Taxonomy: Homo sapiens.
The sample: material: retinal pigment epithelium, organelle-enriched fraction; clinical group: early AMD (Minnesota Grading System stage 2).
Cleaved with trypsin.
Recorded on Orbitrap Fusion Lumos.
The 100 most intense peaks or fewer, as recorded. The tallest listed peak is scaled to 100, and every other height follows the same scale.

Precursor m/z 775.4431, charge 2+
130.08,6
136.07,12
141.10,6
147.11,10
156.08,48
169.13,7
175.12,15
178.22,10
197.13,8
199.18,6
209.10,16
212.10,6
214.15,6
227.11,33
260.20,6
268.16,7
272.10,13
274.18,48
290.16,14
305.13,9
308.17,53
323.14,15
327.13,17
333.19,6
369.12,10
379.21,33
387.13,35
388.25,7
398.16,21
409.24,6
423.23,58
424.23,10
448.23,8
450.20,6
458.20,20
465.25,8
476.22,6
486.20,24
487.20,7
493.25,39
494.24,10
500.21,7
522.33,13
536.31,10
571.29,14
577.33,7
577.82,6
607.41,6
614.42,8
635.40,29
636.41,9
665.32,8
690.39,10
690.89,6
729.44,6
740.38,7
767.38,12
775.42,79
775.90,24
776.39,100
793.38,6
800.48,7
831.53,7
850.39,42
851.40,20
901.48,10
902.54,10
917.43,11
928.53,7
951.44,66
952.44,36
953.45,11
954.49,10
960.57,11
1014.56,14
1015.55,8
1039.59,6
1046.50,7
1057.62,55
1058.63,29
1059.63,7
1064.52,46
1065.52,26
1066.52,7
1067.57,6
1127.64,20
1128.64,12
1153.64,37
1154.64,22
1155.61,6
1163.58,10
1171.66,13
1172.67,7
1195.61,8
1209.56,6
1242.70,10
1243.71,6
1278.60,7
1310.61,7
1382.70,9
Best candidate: AVHANPPTLLLPVAH (prob. 99%)
Modifications: none
Calculated monoisotopic mass: 1548.8776 Da
Mass error: -3.9 ppm
Intensity explained: 38%
Backbone bonds with an ion: 10 of 14
Peak assignments:
ion	m/z
y1	156.08
y2	227.11
y4	423.23
y5	536.31
y9	960.57
y10	1057.62
y11	1171.66
y12	1242.70
y13 2+	690.39
b3	308.17
b4	379.21
b5	493.25
b9	901.48
b10	1014.56
b11	1127.64
y2-H2O	209.10
y11-H2O 2+	577.33
y11-NH3 2+	577.82
b3-H2O	290.16
b5-NH3	476.22
a5	465.25
internal PVA	268.16
internal HAN	323.14
internal PPTL	409.24
internal PPTLL	522.33
internal PPTLLL	635.40
y4 isotope	424.23
internal PPTLLL isotope	636.41
y13 2+ isotope	690.89
b10 isotope	1015.55
y10 isotope	1058.63
y10 2nd isotope	1059.63
b11 isotope	1128.64
y11 isotope	1172.67
y12 isotope	1243.71